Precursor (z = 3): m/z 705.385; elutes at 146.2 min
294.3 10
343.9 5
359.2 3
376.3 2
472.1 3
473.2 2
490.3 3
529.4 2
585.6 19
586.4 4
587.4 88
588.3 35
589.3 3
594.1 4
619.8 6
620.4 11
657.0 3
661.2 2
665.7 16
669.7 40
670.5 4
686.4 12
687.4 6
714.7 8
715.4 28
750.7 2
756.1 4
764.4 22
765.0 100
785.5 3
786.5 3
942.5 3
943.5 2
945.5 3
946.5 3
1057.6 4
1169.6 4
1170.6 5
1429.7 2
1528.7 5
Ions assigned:
* 376.3 = y1 +K(tmt)
* 490.3 = y2 +N
* 587.4 = y3 +P
* 294.3 = y3 2+
* 686.4 = y4 +V
* 343.9 = y4 2+
* 785.5 = y5 +V
* 945.5 = y6 +C(cam)
* 942.5 = b6
* 1169.6 = b8 +NL
* 585.6 = b8 2+
* 665.7 = b9 2+ +C(cam)
* 714.7 = b10 2+ +V
* 764.4 = b11 2+ +V
* 359.2 = y1-NH3
* 588.3 = y3 isotope
* 687.4 = y4 isotope
Peptide: (tmt)-YYSADINLC(cam)VVPNK(tmt)
Estimated confidence: 0.99
Other contenders: none in contention
Modifications: a TMT 6/10/11-plex tag on the N-terminus, carbamidomethylation on C9 and a TMT 6/10/11-plex tag on K14; Monoisotopic mass: 2113.1284 Da; Intensity explained: 50%; Bonds covered: 7 of 13; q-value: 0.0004; Organism: Homo sapiens; Order not fixed by the main ion series: Y1-I6, N7-L8

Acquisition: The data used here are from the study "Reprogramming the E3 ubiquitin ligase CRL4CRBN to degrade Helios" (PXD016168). The sample under study is from Homo sapiens. Protease used: trypsin. Mass spectrometer: Orbitrap Fusion Lumos. Fragmentation method: CID. MS2 resolution: low (0.5 m/z tolerance).